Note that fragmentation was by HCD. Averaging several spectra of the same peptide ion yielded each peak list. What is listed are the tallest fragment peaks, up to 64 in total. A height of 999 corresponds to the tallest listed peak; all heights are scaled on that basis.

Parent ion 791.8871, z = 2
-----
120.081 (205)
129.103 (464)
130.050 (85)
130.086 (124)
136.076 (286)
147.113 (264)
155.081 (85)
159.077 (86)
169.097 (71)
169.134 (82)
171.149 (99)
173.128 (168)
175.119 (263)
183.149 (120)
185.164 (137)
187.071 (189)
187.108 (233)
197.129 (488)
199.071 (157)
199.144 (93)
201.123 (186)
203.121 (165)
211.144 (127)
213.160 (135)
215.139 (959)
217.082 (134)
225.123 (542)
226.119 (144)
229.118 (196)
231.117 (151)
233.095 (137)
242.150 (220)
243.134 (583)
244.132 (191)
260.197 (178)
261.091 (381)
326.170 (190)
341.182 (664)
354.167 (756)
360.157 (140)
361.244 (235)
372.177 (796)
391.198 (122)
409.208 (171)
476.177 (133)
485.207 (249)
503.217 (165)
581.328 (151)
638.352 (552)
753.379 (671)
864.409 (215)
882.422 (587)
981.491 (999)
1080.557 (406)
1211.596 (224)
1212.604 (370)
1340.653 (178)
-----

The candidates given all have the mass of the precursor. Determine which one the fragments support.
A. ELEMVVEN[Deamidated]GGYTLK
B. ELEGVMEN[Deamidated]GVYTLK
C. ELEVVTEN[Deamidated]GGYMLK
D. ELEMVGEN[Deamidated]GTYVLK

A; ELEMVVEN[Deamidated]GGYTLK.

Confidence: high
What each peak is: 129.10 -> y1-H2O | 130.09 -> y1-NH3 | 136.08 -> Imm-Y | 147.11 -> y1 | 171.15 -> internal VV-CO | 199.14 -> internal VV | 201.12 -> internal VE-CO | 203.12 -> internal MV-CO | 215.14 -> a2 | 225.12 -> b2-H2O | 229.12 -> internal VE | 231.12 -> internal MV | 233.10 -> internal EM-CO | 243.13 -> b2 | 260.20 -> y2 | 261.09 -> internal EM | 354.17 -> b3-H2O | 360.16 -> internal EMV | 361.24 -> y3 | 372.18 -> b3 | 485.21 -> b4-H2O | 503.22 -> b4 | 581.33 -> y5 | 638.35 -> y6 | 753.38 -> y7 | 864.41 -> y8-H2O | 882.42 -> y8 | 981.49 -> y9 | 1080.56 -> y10 | 1211.60 -> y11 | 1340.65 -> y12